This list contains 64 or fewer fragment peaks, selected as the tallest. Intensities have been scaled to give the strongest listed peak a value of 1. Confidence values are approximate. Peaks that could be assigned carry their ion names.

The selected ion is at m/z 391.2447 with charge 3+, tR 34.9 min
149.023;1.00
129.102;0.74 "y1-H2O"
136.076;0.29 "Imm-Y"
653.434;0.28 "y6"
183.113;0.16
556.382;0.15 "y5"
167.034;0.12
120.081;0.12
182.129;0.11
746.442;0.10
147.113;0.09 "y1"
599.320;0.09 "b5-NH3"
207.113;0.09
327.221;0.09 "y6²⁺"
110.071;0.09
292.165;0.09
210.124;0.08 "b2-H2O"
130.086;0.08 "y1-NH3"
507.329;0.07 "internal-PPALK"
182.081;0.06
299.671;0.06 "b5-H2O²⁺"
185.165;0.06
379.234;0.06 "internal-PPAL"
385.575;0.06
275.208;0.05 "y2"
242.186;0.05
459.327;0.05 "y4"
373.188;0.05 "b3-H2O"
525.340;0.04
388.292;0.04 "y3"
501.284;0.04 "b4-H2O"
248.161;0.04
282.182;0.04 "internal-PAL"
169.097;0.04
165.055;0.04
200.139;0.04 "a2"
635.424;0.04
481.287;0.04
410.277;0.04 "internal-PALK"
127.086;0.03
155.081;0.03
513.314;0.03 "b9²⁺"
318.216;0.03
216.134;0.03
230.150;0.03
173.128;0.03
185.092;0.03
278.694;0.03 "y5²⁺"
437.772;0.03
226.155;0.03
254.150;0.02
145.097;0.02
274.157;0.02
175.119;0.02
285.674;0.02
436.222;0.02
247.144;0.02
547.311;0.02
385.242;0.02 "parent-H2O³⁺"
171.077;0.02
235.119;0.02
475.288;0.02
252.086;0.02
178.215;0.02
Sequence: QVYKPPALKK [99%]
Mass error: -0.2 ppm
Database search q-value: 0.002
Protein match: Zinc finger C2HC domain-containing protein 1A (ZC2HC1A, Q96GY0)
Location: 167-176

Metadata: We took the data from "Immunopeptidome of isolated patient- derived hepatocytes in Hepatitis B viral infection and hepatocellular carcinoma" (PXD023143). Organism of origin: Homo sapiens. The sample: extract: HLA-I bound peptides (immunoprecipitation). Note that the peptides were measured with no protease digestion. The spectra come from Orbitrap Fusion Lumos, and fragmentation was by HCD.